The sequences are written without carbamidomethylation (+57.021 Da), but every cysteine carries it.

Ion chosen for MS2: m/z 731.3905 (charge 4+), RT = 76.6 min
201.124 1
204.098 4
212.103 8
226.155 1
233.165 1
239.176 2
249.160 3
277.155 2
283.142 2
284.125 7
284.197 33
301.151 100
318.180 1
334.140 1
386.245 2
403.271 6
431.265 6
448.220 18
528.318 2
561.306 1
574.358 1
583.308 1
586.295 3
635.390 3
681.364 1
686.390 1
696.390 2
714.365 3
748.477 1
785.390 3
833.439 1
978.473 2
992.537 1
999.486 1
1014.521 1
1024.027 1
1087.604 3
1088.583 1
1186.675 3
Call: SLPKIDEITM(ox)LSKSELEDEIFNVKK
Confidence in the match: high, 90%
PTMs: oxidation on M10; Molecular formula: C129H216N30O44S; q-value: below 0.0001; From protein: Large ribosomal subunit protein uL29c (rpl29, D1J744); Taxon: Ectocarpus siliculosus; Precursor neutral mass: 2921.533 Da
Fragment matches: 635.390 = y5, 748.477 = y6, 992.537 = y8, 561.306 = y9 2+, 833.439 = y14 2+, 681.364 = y23 4+, 201.124 = b2, 1014.521 = b18-H2O 2+

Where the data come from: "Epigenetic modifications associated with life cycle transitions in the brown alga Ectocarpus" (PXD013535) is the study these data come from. The analysed material came from Ectocarpus siliculosus. For digestion, trypsin was used. Fragmentation: HCD; instrument: Q Exactive HF-X.